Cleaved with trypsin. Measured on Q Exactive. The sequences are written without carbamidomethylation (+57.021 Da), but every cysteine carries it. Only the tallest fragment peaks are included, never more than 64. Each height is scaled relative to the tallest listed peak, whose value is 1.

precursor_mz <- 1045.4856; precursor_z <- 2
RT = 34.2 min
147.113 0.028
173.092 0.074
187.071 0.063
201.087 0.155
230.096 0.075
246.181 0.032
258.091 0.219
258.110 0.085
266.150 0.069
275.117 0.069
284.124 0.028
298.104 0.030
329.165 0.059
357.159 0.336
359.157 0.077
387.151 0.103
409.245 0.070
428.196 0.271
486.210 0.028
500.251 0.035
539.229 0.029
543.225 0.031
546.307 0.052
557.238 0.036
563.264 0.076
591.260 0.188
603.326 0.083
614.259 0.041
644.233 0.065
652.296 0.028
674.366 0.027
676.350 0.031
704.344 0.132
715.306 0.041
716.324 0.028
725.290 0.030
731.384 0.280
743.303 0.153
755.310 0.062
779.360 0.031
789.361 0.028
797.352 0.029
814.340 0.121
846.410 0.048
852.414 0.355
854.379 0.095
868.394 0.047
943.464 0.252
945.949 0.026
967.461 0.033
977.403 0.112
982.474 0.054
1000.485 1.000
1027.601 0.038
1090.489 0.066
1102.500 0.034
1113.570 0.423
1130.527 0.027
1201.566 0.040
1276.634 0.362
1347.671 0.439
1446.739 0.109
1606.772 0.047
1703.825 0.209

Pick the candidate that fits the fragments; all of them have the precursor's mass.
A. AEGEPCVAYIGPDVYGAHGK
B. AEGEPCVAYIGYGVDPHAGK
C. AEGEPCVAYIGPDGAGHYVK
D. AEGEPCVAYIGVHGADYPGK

C.

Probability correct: 99%
Peak labels:
* 147.113 = y1
* 173.092 = a2
* 187.071 = int EG
* 201.087 = b2
* 230.096 = int PC-CO
* 246.181 = y2
* 258.091 = int PC
* 258.110 = b3
* 284.124 = int GEP
* 357.159 = int PCV
* 359.157 = a4
* 387.151 = b4
* 409.245 = y3
* 428.196 = int PCVA
* 546.307 = y4
* 591.260 = int PCVAY
* 603.326 = y5
* 644.233 = b6
* 674.366 = y6
* 704.344 = int PCVAYI
* 715.306 = a7
* 725.290 = b7-H2O
* 731.384 = y7
* 743.303 = b7
* 814.340 = b8
* 846.410 = y8
* 852.414 = y16 2+
* 943.464 = y9
* 977.403 = b9
* 982.474 = y10-H2O
* 1000.485 = y10
* 1090.489 = b10
* 1113.570 = y11
* 1276.634 = y12
* 1347.671 = y13
* 1446.739 = y14
* 1606.772 = y15
* 1703.825 = y16